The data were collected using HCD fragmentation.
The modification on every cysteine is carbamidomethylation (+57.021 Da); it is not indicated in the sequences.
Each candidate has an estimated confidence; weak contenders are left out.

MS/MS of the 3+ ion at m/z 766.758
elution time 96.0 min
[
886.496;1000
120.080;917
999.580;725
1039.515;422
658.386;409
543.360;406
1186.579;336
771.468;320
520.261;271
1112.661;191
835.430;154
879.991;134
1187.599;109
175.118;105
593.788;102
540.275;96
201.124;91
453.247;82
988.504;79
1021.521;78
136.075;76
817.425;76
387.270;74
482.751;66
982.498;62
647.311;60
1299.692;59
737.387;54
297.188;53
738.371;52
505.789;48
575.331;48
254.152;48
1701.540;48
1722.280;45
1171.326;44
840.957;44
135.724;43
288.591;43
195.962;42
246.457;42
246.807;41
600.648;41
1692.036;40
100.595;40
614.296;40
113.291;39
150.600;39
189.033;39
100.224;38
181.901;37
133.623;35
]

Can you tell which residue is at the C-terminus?
R = arginine.

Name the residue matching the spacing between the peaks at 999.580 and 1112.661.
It works out to 113.081, which fits leucine or isoleucine (L/I) (residue mass 113.084).

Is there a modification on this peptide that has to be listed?
None.

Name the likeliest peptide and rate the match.
- VGPAQSPPTFGFLLDIDGVLVR [0.99]

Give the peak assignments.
{"y1": 175.118, "y3": 387.270, "y5": 543.360, "y6": 658.386, "y7": 771.468, "y8": 886.496, "y9": 999.580, "y10": 1112.661, "y16²⁺": 879.991, "b3": 254.152, "b5": 453.247, "b6": 540.275, "b9": 835.430, "b10": 982.498, "b11": 1039.515, "b12": 1186.579, "b9-H2O": 817.425, "Imm-F": 120.080}

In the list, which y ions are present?
y1, y3, y5, y6, y7, y8, y9, y10 and y16.